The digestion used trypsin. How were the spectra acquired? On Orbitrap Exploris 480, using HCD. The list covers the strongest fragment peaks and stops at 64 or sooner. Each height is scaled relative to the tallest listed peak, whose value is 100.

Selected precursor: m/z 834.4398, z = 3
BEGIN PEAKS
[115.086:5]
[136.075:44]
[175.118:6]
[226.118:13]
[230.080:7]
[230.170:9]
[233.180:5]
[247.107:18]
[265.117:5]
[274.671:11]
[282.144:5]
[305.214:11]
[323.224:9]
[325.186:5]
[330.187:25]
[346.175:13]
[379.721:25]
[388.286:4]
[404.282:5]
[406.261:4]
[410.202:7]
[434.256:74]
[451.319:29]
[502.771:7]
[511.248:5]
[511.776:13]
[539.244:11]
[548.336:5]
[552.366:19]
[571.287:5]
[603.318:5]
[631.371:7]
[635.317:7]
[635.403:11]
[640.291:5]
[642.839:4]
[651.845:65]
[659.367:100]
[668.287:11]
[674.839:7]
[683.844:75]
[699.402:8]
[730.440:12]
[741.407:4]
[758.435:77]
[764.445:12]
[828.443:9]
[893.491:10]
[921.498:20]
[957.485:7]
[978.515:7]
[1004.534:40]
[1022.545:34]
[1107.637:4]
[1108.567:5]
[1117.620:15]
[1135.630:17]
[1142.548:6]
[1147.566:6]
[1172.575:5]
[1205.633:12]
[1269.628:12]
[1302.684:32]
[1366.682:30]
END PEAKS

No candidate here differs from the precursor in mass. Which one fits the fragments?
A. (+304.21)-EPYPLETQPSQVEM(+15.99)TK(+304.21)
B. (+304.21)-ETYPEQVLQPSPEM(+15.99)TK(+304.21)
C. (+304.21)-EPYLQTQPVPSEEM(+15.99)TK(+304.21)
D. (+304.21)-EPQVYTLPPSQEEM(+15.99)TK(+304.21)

(D)
The b and y ion matches total 5 for A, 5 for B, 7 for C and 16 for D.

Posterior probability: 99%
Peak assignments: 136.075 = imm(Y), 226.118 = int. PQ, 247.107 = int. YT-H2O, 265.117 = int. YT, 282.144 = int. PPS, 305.214 = tag ion, 325.186 = int. PQV, 406.261 = a1, 410.202 = int. PPSQ, 434.256 = b1, 451.319 = y1, 539.244 = int. PPSQE, 552.366 = y2, 603.318 = y8-CH4SO²⁺, 631.371 = a3, 635.317 = y8²⁺, 635.403 = y3-CH4SO, 651.845 = y9-CH4SO²⁺, 659.367 = b3, 668.287 = int. PPSQEE, 674.839 = y9-H2O²⁺, 683.844 = y9²⁺, 699.402 = y3, 730.440 = a4, 741.407 = b4-NH3, 758.435 = b4, 764.445 = y4-CH4SO, 828.443 = y4, 893.491 = y5-CH4SO, 921.498 = b5, 957.485 = y5, 1004.534 = b6-H2O, 1022.545 = b6, 1107.637 = a7, 1117.620 = b7-H2O, 1135.630 = b7, 1172.575 = y7, 1205.633 = y8-CH4SO, 1269.628 = y8, 1302.684 = y9-CH4SO, 1366.682 = y9